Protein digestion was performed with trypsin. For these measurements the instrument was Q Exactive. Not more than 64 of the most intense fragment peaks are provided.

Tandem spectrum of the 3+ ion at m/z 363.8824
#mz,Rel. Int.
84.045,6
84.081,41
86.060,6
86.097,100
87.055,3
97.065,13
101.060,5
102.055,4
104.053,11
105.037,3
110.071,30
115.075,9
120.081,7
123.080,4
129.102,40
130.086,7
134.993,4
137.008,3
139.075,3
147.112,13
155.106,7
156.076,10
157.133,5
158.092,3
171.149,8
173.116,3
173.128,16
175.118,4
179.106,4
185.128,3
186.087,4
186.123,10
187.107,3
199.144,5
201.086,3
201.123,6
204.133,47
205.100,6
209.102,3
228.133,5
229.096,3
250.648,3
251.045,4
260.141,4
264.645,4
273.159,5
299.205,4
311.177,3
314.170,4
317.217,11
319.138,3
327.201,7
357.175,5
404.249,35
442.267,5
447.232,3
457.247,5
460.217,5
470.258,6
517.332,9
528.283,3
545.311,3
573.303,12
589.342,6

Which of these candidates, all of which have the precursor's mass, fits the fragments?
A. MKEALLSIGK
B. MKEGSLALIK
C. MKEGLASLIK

Choose A, MKEALLSIGK. Count of matched b and y ions: 8 for A, 2 for B and 2 for C.

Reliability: firm
Peak identities:
84.045: imm. E-H2O
84.081: imm. K-NH3
86.097: imm. L/I
102.055: imm. E
104.053: imm. M
129.102: y1-H2O
130.086: y1-NH3
147.112: y1
157.133: int. AL-CO
173.128: int. LS-CO
185.128: int. AL
186.123: y2-H2O
187.107: y2-NH3
201.086: int. EA
201.123: int. LS
204.133: y2
260.141: b2
299.205: y3-H2O
314.170: int. EAL
317.217: y3
404.249: y4
442.267: int. KEAL
460.217: b4
517.332: y5
545.311: a5
573.303: b5